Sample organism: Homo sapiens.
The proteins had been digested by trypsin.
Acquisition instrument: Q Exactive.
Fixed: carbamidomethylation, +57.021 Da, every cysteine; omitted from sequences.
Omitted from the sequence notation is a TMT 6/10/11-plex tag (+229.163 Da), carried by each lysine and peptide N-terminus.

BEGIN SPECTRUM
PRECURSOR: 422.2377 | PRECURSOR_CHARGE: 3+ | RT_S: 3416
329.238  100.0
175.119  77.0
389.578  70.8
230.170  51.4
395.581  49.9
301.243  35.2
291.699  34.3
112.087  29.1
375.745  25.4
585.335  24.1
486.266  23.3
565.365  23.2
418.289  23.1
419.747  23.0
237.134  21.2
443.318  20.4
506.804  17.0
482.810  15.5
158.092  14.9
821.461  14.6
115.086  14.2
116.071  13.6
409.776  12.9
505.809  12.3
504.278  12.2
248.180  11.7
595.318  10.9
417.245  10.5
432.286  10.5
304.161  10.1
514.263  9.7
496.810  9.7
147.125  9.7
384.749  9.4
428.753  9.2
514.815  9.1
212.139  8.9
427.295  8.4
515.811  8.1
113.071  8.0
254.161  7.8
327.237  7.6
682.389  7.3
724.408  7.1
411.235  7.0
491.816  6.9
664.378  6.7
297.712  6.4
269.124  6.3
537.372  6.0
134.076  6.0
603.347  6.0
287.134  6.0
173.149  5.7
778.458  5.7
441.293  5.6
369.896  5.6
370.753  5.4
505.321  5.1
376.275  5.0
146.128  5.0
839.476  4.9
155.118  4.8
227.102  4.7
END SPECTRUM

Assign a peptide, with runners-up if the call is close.
VPRVS[Phospho]LER, probability 99%

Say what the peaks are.
112.087 → immonium R-NH3
158.092 → y1-NH3+
175.119 → y1+
230.170 → whole tag
254.161 → internal PR
287.134 → y2-NH3+
291.699 → b3++
301.243 → a1+
304.161 → y2+
329.238 → b1+
375.745 → b5-H3PO4++
389.578 → parent-H3PO4+++
417.245 → y3+
419.747 → y7-H3PO4++
432.286 → b6-H3PO4++
486.266 → y4-H3PO4+
496.810 → b7-H3PO4++
565.365 → b3-NH3+
585.335 → y5-H3PO4+